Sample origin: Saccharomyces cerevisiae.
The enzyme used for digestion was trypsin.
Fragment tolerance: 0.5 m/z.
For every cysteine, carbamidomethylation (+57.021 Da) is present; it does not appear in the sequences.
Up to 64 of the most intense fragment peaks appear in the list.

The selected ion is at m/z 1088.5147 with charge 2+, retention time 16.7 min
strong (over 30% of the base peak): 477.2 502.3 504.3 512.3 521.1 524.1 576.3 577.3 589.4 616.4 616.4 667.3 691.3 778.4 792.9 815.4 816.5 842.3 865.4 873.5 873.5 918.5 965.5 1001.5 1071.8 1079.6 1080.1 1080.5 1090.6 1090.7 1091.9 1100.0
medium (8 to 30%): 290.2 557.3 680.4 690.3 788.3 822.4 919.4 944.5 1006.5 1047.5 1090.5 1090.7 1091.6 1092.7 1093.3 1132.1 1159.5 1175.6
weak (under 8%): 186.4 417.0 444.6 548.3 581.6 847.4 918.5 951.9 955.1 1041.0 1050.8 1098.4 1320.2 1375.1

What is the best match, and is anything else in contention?
PSLDYDNLEQGAGEANIVDR (prob. 0.99)

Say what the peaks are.
502.3 [y4], 873.5 [y8], 616.4 [y5], 816.5 [y7], 1079.6 [parent-H2O++], 576.3 [b5], 1001.5 [y10], 918.5 [b8], 691.3 [b6], 1175.6 [b10], 944.5 [y9], 290.2 [y2], 788.3 [b7-NH3], 1047.5 [b9], 548.3 [a5]

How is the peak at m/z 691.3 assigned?
At m/z 691.3: b6, corresponding to the first 6 residues (PSLDYD), charge 1+.

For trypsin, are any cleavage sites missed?
None.

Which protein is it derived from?
Phospholipid-transporting ATPase DNF1 (DNF1, P32660), residues 364 to 383.